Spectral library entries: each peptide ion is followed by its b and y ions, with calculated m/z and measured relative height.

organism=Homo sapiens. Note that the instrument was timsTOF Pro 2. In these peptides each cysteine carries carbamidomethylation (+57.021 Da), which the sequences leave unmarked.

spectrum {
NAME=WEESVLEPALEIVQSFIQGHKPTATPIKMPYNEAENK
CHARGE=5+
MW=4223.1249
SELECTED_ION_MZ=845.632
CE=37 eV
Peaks
316.129 / 999 = b2
445.172 / 971 = b3
548.242 / 583 = y9^2+
631.272 / 490 = b5
744.356 / 398 = b6
873.399 / 564 = b7
902.451 / 610 = y16^2+
964.437 / 989 = y8
1041.489 / 684 = b9
1127.568 / 536 = y20^2+
1154.573 / 351 = b10
1301.160 / 509 = y23^2+
1630.855 / 398 = b29^2+
}

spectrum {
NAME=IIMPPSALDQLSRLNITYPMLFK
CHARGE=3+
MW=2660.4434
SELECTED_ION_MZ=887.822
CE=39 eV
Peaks
227.175 / 310 = b2
358.216 / 327 = b3
455.269 / 310 = b4
635.359 / 111 = y5
710.391 / 240 = b7
741.911 / 199 = y12^2+
768.434 / 61 = b14^2+
798.453 / 464 = y13^2+
862.482 / 275 = y14^2+
881.998 / 286 = b16^2+
899.470 / 231 = y7
1012.056 / 202 = y17^2+
1012.554 / 494 = y8
1055.572 / 187 = y18^2+
1104.098 / 713 = y19^2+
1126.597 / 55 = y9
1152.625 / 999 = y20^2+
1218.145 / 143 = y21^2+
1274.687 / 359 = y22^2+
}

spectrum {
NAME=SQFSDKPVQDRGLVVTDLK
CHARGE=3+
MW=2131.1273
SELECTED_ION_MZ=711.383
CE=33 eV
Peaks
363.166 / 658 = b3
375.224 / 688 = y3
500.811 / 542 = y9^2+
565.225 / 597 = b5
575.340 / 323 = y5
720.414 / 481 = y13^2+
779.405 / 445 = b14^2+
784.462 / 372 = y14^2+
828.939 / 579 = b15^2+
841.975 / 268 = y15^2+
885.491 / 67 = y16^2+
936.976 / 774 = b17^2+
959.026 / 999 = y17^2+
1132.527 / 445 = b10
}

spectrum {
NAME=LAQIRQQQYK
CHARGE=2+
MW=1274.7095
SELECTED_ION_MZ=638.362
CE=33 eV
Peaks
310.176 / 894 = y2
313.187 / 999 = b3
426.271 / 856 = b4
582.372 / 533 = b5
694.352 / 421 = y5
710.431 / 368 = b6
838.489 / 661 = b7
850.453 / 714 = y6
966.548 / 774 = b8
1091.596 / 699 = y8
1129.611 / 443 = b9
1162.633 / 729 = y9
}

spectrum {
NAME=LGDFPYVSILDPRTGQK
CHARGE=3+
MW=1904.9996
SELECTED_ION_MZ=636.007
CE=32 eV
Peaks
286.140 / 509 = b3
332.193 / 236 = y3
343.701 / 701 = y6^2+
433.208 / 367 = b4
457.756 / 465 = y8^2+
514.298 / 243 = y9^2+
530.261 / 254 = b5
557.814 / 523 = y10^2+
589.342 / 360 = y5
607.349 / 480 = y11^2+
686.394 / 628 = y6
688.880 / 287 = y12^2+
693.324 / 472 = b6
737.390 / 534 = b13^2+
737.407 / 999 = y13^2+
792.393 / 291 = b7
801.421 / 429 = y7
810.941 / 414 = y14^2+
868.454 / 458 = y15^2+
880.454 / 222 = b16^2+
896.965 / 265 = y16^2+
914.505 / 251 = y8
992.509 / 265 = b9
1027.589 / 109 = y9
1105.593 / 421 = b10
1114.621 / 251 = y10
1213.690 / 261 = y11
1220.620 / 254 = b11
}

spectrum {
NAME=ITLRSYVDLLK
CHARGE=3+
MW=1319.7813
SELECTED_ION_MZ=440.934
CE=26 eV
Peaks
215.139 / 561 = b2
260.197 / 793 = y2
373.281 / 567 = y3
474.761 / 625 = b8^2+
488.308 / 393 = y4
497.290 / 702 = y8^2+
531.303 / 786 = b9^2+
553.832 / 851 = y9^2+
571.356 / 342 = b5
587.376 / 999 = y5
604.356 / 509 = y10^2+
750.440 / 258 = y6
833.488 / 644 = b7
837.472 / 599 = y7
948.515 / 799 = b8
1061.599 / 161 = b9
}

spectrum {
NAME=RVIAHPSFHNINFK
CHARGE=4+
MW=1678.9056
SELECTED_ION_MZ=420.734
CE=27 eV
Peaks
294.181 / 341 = y2
337.708 / 846 = b6^2+
369.261 / 599 = b3
381.224 / 752 = b7^2+
408.224 / 618 = y3
440.298 / 678 = b4
503.759 / 643 = y8^2+
521.308 / 188 = y4
523.288 / 554 = b9^2+
552.285 / 519 = y9^2+
577.357 / 999 = b5
580.310 / 599 = b10^2+
635.351 / 514 = y5
636.852 / 173 = b11^2+
761.442 / 311 = b7
772.410 / 282 = y6
908.510 / 272 = b8
1006.510 / 282 = y8
}

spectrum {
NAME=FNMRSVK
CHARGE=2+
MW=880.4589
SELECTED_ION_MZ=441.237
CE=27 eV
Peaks
262.119 / 162 = b2
333.213 / 246 = y3
489.314 / 167 = y4
549.260 / 132 = b4
620.355 / 396 = y5
636.292 / 999 = b5
734.398 / 665 = y6
735.361 / 153 = b6
}

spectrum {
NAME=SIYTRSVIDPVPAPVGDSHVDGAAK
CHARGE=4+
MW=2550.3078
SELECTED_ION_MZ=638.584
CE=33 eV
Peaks
346.208 / 113 = y4
364.187 / 218 = b3
392.701 / 475 = y8^2+
461.235 / 152 = y5
528.259 / 385 = y11^2+
560.304 / 165 = y6
566.803 / 385 = b10^2+
576.786 / 999 = y12^2+
612.304 / 343 = y13^2+
616.338 / 246 = b11^2+
621.336 / 173 = b5
660.831 / 606 = y14^2+
708.367 / 372 = b6
748.909 / 52 = b14^2+
758.891 / 333 = y16^2+
784.395 / 129 = y8
798.443 / 189 = b15^2+
807.436 / 278 = b7
884.467 / 178 = b17^2+
899.422 / 343 = y9
920.520 / 210 = b8
956.443 / 121 = y10
1035.547 / 199 = b9
1055.512 / 126 = y11
1132.600 / 191 = b10
1152.564 / 252 = y12
1223.601 / 176 = y13
1231.668 / 184 = b11
1232.645 / 126 = y24^2+
1320.654 / 199 = y14
}

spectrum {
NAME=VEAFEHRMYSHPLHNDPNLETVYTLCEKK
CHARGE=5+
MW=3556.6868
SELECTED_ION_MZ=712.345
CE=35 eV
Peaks
275.208 / 233 = y2
300.155 / 364 = b3
389.710 / 695 = y6^2+
471.242 / 662 = y7^2+
500.737 / 586 = b8^2+
520.776 / 614 = y8^2+
564.281 / 640 = y4
571.300 / 472 = y9^2+
582.269 / 597 = b9^2+
625.785 / 809 = b10^2+
635.821 / 668 = y10^2+
677.365 / 635 = y5
713.325 / 700 = b6
749.385 / 320 = y12^2+
778.413 / 999 = y6
924.934 / 516 = b15^2+
941.476 / 331 = y7
982.447 / 206 = b16^2+
1030.973 / 461 = b17^2+
1040.545 / 602 = y8
1087.995 / 755 = b18^2+
1141.592 / 326 = y9
1144.537 / 288 = b19^2+
1250.562 / 271 = b10
}

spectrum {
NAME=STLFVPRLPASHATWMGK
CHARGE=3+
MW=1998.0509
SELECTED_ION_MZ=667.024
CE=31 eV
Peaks
415.703 / 384 = y7^2+
449.239 / 578 = b4
459.219 / 245 = y8^2+
521.254 / 483 = y4
543.263 / 315 = y10^2+
622.302 / 245 = y5
653.867 / 337 = b12^2+
689.385 / 483 = b13^2+
693.339 / 205 = y6
726.382 / 582 = y13^2+
775.917 / 435 = y14^2+
830.398 / 293 = y7
832.949 / 168 = b15^2+
849.451 / 999 = y15^2+
905.993 / 575 = y16^2+
914.546 / 388 = b8
1169.668 / 220 = b11
1198.604 / 344 = y11
}

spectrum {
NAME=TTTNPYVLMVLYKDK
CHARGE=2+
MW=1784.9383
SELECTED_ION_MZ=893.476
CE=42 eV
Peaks
418.193 / 962 = b4
515.246 / 511 = b5
553.298 / 999 = y4
666.382 / 511 = y5
896.491 / 674 = y7
1009.575 / 674 = y8
1021.502 / 488 = b9
1108.643 / 577 = y9
1120.571 / 414 = b10
1233.655 / 303 = b11
1271.707 / 511 = y10
1368.760 / 67 = y11
}

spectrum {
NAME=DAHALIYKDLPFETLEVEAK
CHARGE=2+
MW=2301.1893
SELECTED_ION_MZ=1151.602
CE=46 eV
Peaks
395.167 / 875 = b4
446.261 / 476 = y4
508.251 / 875 = b5
575.304 / 942 = y5
621.336 / 676 = b6
784.399 / 647 = b7
912.494 / 580 = b8
1027.521 / 628 = b9
1065.546 / 856 = y9
1140.605 / 999 = b10
1162.599 / 114 = y10
}